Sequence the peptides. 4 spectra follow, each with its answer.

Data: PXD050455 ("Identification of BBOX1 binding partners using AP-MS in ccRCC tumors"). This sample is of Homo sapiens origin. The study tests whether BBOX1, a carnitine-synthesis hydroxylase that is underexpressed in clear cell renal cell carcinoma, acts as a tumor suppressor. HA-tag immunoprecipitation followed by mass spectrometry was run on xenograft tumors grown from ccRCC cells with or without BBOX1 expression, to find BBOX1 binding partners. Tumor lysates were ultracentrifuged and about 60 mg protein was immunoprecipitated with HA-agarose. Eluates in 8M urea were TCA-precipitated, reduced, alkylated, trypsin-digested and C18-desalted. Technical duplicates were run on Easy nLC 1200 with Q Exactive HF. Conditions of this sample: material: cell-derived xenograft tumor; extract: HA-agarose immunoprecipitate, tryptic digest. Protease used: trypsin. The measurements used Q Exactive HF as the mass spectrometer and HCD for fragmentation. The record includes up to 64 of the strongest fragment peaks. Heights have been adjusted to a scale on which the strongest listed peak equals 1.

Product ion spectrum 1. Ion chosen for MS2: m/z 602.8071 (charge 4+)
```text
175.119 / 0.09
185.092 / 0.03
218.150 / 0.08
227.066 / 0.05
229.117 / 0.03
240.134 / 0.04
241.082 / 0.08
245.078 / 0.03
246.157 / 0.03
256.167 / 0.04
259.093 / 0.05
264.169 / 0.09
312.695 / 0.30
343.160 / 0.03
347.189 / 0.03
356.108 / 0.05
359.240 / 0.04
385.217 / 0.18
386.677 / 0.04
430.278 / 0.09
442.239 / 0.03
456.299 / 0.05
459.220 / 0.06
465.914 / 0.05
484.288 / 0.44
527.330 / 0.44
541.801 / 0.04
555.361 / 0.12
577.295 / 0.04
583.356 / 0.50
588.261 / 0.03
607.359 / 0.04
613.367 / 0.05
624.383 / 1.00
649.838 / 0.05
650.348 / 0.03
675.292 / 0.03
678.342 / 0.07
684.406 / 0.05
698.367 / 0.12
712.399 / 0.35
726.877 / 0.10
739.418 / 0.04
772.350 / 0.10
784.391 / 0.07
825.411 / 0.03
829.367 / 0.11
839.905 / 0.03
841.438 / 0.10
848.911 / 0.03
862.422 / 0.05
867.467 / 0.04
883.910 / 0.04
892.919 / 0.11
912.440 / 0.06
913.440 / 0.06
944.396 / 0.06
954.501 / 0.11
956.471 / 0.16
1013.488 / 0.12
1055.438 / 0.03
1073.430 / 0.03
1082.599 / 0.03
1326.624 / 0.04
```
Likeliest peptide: RVEVVEEDGPSEKSQDPPALAR, probability 0.99
Formula: C101H166N30O38
Monoisotopic mass: 2407.1979 Da
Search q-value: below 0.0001
Fragment assignments: 175.119 y1; 185.092 internal PS; 227.066 internal ED-H2O; 229.117 internal VE; 241.082 internal EE-H2O; 245.078 internal ED; 246.157 y2; 256.167 internal ALA; 259.093 internal EE; 264.169 y5(2+); 312.695 y6(2+); 359.240 y3; 385.217 b3; 430.278 y4; 459.220 internal KSQD; 465.914 y13(3+); 484.288 b4; 527.330 y5; 541.801 y10(2+); 555.361 a5; 583.356 b5; 607.359 y6-NH3; 624.383 y6; 649.838 y12(2+); 684.406 a6; 698.367 y13(2+); 712.399 b6; 726.877 y14(2+); 739.418 y7; 784.391 y15(2+); 839.905 y16-H2O(2+); 841.438 b7; 848.911 y16(2+); 867.467 y8; 883.910 b16-H2O(2+); 892.919 b16(2+); 913.440 y17(2+); 954.501 y9; 956.471 b8; 1013.488 b9; 1082.599 y10; 1326.624 b12

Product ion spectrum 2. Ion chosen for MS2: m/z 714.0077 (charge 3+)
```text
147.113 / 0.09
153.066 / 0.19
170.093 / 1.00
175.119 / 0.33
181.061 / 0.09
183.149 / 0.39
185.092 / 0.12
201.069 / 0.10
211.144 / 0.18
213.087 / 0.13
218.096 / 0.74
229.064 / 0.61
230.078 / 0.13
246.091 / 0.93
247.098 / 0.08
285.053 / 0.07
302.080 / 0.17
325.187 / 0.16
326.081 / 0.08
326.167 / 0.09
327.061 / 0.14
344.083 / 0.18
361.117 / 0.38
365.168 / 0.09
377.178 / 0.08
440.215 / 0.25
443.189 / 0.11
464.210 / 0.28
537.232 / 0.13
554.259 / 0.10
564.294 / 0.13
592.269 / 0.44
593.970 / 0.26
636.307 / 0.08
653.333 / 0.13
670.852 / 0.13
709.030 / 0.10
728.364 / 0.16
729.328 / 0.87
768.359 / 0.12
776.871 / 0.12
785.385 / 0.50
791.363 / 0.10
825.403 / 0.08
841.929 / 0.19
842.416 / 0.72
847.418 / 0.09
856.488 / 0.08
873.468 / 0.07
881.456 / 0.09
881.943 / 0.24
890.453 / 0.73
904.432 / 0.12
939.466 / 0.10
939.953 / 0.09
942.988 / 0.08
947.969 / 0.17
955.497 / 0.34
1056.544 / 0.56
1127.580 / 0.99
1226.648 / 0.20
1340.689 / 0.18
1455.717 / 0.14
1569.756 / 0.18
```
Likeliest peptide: NMDPLNDNVATLLHQSSDR, probability 0.99
Formula: C87H142N28O33S
Monoisotopic mass: 2139.0015 Da
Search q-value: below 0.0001
Fragment assignments: 175.119 y1; 183.149 internal PL-CO; 185.092 internal DP-CO; 211.144 internal PL; 213.087 internal DP; 218.096 a2; 229.064 b2-NH3; 230.078 internal ND; 246.091 b2; 325.187 internal PLN; 361.117 b3; 365.168 y6(2+); 377.178 y3; 440.215 internal DPLN; 443.189 internal NDNV; 464.210 y4; 554.259 internal PLNDN; 564.294 y10(2+); 592.269 y5; 593.970 y16(3+); 670.852 y12(2+); 728.364 y13(2+); 729.328 y6; 776.871 y14-NH3(2+); 785.385 y14(2+); 841.929 y15(2+); 842.416 y7; 881.456 y16-H2O(2+); 881.943 y16-NH3(2+); 890.453 y16(2+); 947.969 y17(2+); 955.497 y8; 1056.544 y9; 1127.580 y10; 1226.648 y11; 1340.689 y12; 1455.717 y13; 1569.756 y14

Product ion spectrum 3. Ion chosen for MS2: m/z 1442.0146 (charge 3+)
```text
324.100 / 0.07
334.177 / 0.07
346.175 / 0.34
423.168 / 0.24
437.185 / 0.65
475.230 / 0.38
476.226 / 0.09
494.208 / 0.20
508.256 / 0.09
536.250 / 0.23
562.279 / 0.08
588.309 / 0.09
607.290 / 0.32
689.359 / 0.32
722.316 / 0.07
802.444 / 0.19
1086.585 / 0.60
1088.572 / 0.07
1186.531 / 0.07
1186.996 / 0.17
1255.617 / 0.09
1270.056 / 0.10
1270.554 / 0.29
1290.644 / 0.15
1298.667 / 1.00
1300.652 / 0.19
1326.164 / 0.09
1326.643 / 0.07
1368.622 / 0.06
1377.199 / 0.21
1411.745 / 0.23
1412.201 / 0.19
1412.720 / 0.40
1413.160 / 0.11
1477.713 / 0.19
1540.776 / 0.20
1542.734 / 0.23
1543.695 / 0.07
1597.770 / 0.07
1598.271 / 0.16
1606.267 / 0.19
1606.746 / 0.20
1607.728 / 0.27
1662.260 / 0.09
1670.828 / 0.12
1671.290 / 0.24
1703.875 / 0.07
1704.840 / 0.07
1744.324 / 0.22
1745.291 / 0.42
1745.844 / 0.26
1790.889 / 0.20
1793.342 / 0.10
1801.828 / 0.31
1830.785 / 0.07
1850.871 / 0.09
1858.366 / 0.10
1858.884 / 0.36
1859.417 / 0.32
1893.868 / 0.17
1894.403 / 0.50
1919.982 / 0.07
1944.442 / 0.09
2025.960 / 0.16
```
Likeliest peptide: LC(+57.02)YVALDFENEM(+15.99)ATAASSSSLEKSYELPDGQVITIGNER, probability 0.90
Formula: C185H291N47O68S2
Monoisotopic mass: 4323.0199 Da
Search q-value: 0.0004
Fragment assignments: 324.100 internal C(+57.02)Y; 334.177 internal YVA; 423.168 internal C(+57.02)YV; 437.185 b3; 475.230 y4; 494.208 internal C(+57.02)YVA; 508.256 a4; 536.250 b4; 588.309 y5; 607.290 b5; 689.359 y6; 802.444 y7; 1086.585 y10; 1290.644 y24(2+); 1298.667 y12; 1326.164 y25(2+); 1411.745 y13; 1412.201 y27(2+); 1540.776 y14; 1598.271 y30-H2O(2+); 1703.875 y15; 1745.291 y32(2+); 1790.889 y16; 1850.871 y34-NH3(2+); 1944.442 y36(2+); 2025.960 y37(2+)

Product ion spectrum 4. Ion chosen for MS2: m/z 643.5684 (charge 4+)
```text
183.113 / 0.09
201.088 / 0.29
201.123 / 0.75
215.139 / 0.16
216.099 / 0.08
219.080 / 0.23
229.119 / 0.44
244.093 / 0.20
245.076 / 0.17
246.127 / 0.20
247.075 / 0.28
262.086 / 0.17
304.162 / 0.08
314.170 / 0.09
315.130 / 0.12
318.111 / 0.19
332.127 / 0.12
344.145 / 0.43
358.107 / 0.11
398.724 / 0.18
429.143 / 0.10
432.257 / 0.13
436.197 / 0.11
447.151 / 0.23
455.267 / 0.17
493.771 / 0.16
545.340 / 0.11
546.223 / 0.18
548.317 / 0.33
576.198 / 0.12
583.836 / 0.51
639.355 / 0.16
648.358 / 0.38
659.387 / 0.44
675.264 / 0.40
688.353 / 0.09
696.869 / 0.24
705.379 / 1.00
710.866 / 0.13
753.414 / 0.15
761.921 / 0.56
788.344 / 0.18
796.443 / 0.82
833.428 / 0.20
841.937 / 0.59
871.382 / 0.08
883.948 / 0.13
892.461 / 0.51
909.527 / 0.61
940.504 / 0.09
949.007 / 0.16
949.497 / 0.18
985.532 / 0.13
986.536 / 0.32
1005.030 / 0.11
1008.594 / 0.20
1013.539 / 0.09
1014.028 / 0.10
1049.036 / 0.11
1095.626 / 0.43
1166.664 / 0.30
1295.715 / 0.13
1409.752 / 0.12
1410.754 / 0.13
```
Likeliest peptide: VEDMAELTC(+57.02)LNEASVLHNLKER, probability 0.99
Formula: C107H179N31O38S2
Monoisotopic mass: 2570.2469 Da
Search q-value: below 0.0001
Fragment assignments: 201.088 internal AE; 201.123 a2; 215.139 internal LT; 216.099 internal NE-CO; 219.080 internal DM-CO; 229.119 b2; 244.093 internal NE; 245.076 internal ED; 247.075 internal DM; 262.086 internal TC(+57.02); 304.162 y2; 314.170 internal AEL; 315.130 internal NEA; 318.111 internal DMA; 332.127 internal MAE; 344.145 b3; 398.724 y6(2+); 432.257 y3; 447.151 internal EDMA; 455.267 y7(2+); 545.340 y4; 546.223 b5; 548.317 y9(2+); 583.836 y10(2+); 639.355 y11-H2O(2+); 648.358 y11(2+); 659.387 y5; 675.264 b6; 696.869 y12-NH3(2+); 705.379 y12(2+); 753.414 y13-NH3(2+); 761.921 y13(2+); 788.344 b7; 796.443 y6; 833.428 y14-NH3(2+); 841.937 y14(2+); 871.382 b8-H2O; 883.948 y15-NH3(2+); 892.461 y15(2+); 909.527 y7; 949.007 y16(2+); 1008.594 y8; 1049.036 y18(2+); 1095.626 y9; 1166.664 y10; 1295.715 y11; 1409.752 y12; 1410.754 y12 isotope